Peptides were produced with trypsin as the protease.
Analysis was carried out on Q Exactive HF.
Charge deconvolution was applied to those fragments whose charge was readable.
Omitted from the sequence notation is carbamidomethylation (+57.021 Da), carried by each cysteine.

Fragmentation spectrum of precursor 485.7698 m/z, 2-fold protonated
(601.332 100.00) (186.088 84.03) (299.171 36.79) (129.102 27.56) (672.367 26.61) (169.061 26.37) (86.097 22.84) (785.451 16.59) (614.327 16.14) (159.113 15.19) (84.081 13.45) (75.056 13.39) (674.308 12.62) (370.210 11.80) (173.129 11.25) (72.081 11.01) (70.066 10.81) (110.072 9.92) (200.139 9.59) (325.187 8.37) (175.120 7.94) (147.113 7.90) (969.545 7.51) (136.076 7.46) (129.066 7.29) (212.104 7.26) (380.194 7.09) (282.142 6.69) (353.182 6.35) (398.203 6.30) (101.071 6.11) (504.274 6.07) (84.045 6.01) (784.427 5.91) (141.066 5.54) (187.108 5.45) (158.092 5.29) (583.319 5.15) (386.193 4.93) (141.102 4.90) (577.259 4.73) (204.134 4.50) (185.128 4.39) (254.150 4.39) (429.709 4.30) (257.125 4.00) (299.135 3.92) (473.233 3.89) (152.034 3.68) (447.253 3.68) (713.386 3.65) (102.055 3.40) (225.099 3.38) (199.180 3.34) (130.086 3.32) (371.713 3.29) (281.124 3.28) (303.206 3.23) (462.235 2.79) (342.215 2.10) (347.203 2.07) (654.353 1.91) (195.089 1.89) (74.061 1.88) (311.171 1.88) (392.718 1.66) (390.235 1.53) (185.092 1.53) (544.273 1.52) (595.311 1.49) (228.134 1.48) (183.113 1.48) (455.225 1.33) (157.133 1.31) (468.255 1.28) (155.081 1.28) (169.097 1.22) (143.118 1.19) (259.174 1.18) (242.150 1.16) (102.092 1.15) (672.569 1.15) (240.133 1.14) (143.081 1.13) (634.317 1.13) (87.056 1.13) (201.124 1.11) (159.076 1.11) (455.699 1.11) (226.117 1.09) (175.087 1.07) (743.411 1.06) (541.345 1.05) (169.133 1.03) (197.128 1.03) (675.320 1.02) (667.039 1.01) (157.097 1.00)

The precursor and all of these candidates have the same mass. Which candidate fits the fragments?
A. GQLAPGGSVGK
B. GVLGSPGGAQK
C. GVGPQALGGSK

A = GQLAPGGSVGK.

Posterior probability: 0.99
Assigned peaks:
P immonium	70.066
V immonium	72.081
Q-NH3 immonium	84.045
K-NH3 immonium	84.081
L/I immonium	86.097
Q immonium	101.071
y1-H2O	129.102
y1-NH3	130.086
internal AP-CO	141.102
y1	147.113
internal PG	155.081
internal VG	157.097
internal LA-CO	157.133
a2	158.092
b2-NH3	169.061
internal AP	169.097
internal LA	185.128
b2	186.088
y2-NH3	187.108
y2	204.134
internal PGG	212.104
internal APG	226.117
internal QL	242.150
b3-NH3	282.142
internal PGGS	299.135
b3	299.171
y3	303.206
a4	342.215
b4-NH3	353.182
b4	370.210
y4	390.235
internal PGGSV	398.203
y5	447.253
internal PGGSVG	455.225
y6	504.274
y7-H2O	583.319
y7	601.332
y8-H2O	654.353
y8	672.367
y9	785.451